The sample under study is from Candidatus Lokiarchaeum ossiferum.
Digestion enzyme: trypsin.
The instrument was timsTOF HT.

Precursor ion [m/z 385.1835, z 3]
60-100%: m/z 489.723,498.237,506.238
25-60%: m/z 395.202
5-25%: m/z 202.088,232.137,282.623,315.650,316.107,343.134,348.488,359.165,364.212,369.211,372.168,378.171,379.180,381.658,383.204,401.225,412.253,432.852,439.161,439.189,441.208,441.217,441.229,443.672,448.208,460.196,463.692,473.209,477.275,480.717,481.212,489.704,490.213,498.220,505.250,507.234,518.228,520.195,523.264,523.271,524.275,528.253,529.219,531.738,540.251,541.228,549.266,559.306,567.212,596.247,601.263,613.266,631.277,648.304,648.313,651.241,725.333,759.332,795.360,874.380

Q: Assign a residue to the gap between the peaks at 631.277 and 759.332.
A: Between the peaks lies a gap of 128.055, matching glutamine (Q), for which the residue mass is 128.059.

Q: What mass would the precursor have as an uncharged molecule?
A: 1152.529 Da, where the mass equals 3 times (m/z − 1.00728).

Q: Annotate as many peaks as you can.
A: 232.14: y(2), 395.20: y(3), 523.26: y(4), 725.33: y(6), 441.22: y(7)(2+), 498.24: y(8)(2+), 631.28: b(6), 759.33: b(7), 490.21: b(9)(2+), 378.17: y(3)-NH3, 505.25: y(4)-H2O, 506.24: y(4)-NH3, 489.72: y(8)-NH3(2+), 540.25: y(9)-NH3(2+), 613.27: b(6)-H2O, 481.21: b(9)-H2O(2+), 379.18: precursor-H2O(3+), 359.17: int(RSD), 473.21: int(NRSD)

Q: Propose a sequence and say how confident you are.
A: GTNRSDQYGR
Estimated confidence: 99%

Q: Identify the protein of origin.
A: Protease 1 (P15636, Achromobacter lyticus), residues 425 to 434.